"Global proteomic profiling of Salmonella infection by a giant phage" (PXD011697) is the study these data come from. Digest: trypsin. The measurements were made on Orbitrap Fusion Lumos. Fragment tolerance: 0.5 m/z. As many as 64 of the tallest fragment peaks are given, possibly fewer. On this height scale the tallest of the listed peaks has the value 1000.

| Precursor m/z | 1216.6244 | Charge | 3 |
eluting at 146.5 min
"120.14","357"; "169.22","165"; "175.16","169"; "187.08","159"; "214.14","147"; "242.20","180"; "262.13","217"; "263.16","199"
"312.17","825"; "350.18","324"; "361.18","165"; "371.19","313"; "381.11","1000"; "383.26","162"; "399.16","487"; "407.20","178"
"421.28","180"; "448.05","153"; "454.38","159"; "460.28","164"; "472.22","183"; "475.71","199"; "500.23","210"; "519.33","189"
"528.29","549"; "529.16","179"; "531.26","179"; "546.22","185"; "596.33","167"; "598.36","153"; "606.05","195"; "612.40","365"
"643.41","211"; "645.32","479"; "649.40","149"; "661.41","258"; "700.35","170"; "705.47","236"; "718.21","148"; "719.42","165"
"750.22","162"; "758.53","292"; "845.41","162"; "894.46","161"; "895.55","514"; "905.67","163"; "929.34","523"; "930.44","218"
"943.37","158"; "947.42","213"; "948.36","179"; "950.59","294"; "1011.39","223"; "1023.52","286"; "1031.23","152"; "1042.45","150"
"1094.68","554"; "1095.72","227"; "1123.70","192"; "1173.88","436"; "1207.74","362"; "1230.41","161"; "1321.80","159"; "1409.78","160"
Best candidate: (pyro)-QEASFDGQTLELTGTEFTLLYLLAQHLGQVVSR, 99%
Chemical formula: C164H255N41O53 | Cleavages seen: 17 of 32 | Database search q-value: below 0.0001 | Observed mass: 3646.851 Da
Explained peaks:
120.14  imm. F
175.16  y1
262.13  y2
312.17  b3
361.18  y3
371.19  a4
381.11  b4-H2O
399.16  b4
460.28  y4
528.29  b5-H2O
529.16  b5-H2O isotope
546.22  b5
645.32  y6
700.35  b7-H2O
718.21  b7
758.53  y7
895.55  y8
947.42  b9
1023.52  y9
1042.45  b10-H2O
1094.68  y10
1095.72  y10 isotope
1173.88  y21 2+
1207.74  y11
1230.41  y22 2+